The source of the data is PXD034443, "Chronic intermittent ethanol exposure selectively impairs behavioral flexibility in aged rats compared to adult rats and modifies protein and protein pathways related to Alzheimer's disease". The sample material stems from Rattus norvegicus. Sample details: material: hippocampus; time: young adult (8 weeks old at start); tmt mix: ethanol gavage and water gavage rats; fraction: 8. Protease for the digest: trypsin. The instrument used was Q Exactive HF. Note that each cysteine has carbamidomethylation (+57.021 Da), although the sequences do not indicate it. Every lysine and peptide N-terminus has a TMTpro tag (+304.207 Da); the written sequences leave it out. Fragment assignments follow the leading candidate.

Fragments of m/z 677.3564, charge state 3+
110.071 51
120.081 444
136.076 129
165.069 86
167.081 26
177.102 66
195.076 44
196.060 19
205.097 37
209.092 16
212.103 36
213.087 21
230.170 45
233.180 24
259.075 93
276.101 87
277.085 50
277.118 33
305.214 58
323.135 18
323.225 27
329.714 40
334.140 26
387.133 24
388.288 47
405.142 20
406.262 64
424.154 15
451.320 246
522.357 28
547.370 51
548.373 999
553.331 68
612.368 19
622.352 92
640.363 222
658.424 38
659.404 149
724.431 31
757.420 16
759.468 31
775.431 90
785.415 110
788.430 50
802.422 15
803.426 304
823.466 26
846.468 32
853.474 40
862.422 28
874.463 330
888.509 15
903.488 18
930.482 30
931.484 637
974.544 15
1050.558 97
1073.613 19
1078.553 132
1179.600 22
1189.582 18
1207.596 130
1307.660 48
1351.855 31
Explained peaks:
y1 +K 451.32
y2 +P 548.37
y4 +M[Oxidation]Q 823.47
b1 +T 406.26
b2 +F 553.33
b3 +S 640.36
b4 +Y 803.43
b5 +A 874.46
b6 +G 931.48
b7 +F 1078.55
b8 +E 1207.60
y3-18 658.42
y3-17 659.40
y4-64 759.47
y5-64 888.51
b3-18 622.35
b4-18 785.42
b8-18 1189.58
a3 612.37
a4 775.43
a5 846.47
a6 903.49
a7 1050.56
a8 1179.60
int. GF-28 177.10
int. GF 205.10
int. EM[Oxidation]-18 259.08
int. M[Oxidation]Q 276.10
int. EM[Oxidation] 277.09
int. FE 277.12
int. GFE 334.14
int. EM[Oxidation]Q-18 387.13
int. EM[Oxidation]Q 405.14
int. FEM[Oxidation] 424.15
imm F 120.08
imm Y 136.08
tag ion 305.21
Shortlist:
  TFSYAGFEM[Oxidation]QPK (very high, 99%)
Mods: oxidation on M9 | Monoisotopic mass: 2029.0476 Da | Error: -0.1 ppm | Backbone bonds with an ion: 10 of 11 | Precursor neutral mass: 2029.047 Da